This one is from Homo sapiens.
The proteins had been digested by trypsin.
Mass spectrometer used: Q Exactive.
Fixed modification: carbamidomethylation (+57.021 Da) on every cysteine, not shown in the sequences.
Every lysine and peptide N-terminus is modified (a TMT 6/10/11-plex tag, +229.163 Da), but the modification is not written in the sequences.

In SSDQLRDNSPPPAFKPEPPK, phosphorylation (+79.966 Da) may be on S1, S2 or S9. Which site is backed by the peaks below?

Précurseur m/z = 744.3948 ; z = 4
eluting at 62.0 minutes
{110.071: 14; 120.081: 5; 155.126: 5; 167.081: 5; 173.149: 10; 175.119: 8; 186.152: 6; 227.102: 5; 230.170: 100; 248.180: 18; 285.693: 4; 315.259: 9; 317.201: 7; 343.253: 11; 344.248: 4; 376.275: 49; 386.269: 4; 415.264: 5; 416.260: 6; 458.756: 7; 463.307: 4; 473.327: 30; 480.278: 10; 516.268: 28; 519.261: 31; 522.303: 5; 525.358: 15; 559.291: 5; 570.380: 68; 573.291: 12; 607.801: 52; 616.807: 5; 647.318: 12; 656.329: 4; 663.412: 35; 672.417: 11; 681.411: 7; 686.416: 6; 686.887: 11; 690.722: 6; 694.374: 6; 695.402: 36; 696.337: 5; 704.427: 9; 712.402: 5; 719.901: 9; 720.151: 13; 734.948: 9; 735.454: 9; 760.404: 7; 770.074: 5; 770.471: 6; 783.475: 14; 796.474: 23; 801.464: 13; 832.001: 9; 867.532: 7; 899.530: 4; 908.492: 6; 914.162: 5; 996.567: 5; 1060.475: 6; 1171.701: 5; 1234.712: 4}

With the modification on S9 there is a fit to b7^2+ at 516.268, b3 at 519.261 and b4 at 647.318; with it on S2 there is not. The modification must be on S9, not on S1, to fit b7^2+ at 516.268, b3 at 519.261 and b4 at 647.318. Localized to S9: SSDQLRDNS[Phospho]PPPAFKPEPPK.

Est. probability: 99%
Explained peaks: 120.081 (imm F); 227.102 (int. PE); 230.170 (intact tag); 285.693 (y3^2+); 317.201 (b1); 376.275 (y1); 458.756 (b6^2+); 473.327 (y2); 516.268 (b7^2+); 519.261 (b3); 570.380 (y3); 573.291 (b8^2+); 607.801 (b9-H3PO4^2+); 647.318 (b4); 656.329 (b10-H3PO4^2+); 681.411 (y4-H2O); 686.416 (y8^2+); 719.901 (p-H3PO4^4+); 720.151 (p-H3PO4^4+ iso1); 734.948 (y9^2+); 735.454 (y9^2+ iso1); 760.404 (b5); 770.471 (int. PPAFK); 783.475 (y10^2+); 796.474 (y5); 832.001 (y11^2+); 867.532 (int. PPPAFK)